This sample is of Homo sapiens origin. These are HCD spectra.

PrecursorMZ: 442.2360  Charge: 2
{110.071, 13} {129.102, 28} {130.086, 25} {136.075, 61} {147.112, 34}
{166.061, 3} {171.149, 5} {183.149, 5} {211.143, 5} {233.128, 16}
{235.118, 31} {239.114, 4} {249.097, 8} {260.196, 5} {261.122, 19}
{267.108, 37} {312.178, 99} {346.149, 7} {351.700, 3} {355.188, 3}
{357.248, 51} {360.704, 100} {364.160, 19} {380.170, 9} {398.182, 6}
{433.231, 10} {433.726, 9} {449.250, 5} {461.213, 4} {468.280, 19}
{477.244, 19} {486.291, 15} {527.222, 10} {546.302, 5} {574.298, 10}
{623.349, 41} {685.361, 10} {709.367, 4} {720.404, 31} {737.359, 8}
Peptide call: YPHEPLK [secure]
Mods: none | Elemental formula: C42H62N10O11 | Calculated monoisotopic mass: 882.4600 Da | Error: -2.8 ppm | From protein: FERM domain-containing protein 3 (FRMD3, A2A2Y4) | Taxon: Homo sapiens | Observed mass: 882.457 Da | Order not fixed by the main ion series: none
Peak assignments: 360.704 -> y6^2; 312.178 -> y5^2; 136.075 -> immonium Y; 357.248 -> y3; 623.349 -> y5; 267.108 -> int HE; 147.112 -> y1; 720.404 -> y6; 235.118 -> int PH; 129.102 -> y1-H2O; 130.086 -> y1-NH3; 477.244 -> int HEPL; 364.160 -> int PHE; 468.280 -> y4-H2O; 261.122 -> b2; 233.128 -> a2; 486.291 -> y4; 110.071 -> immonium H; 527.222 -> b4; 574.298 -> int PHEPL; 433.231 -> precursor-H2O^2; 380.170 -> b3-H2O; 433.726 -> precursor-NH3^2; 737.359 -> b6; 249.097 -> int HE-H2O; 346.149 -> int PHE-H2O; 398.182 -> b3; 260.196 -> y2; 183.149 -> int PL-CO; 211.143 -> int PL; 461.213 -> int PHEP; 239.114 -> int HE-CO; 709.367 -> a6; 351.700 -> y6-H2O^2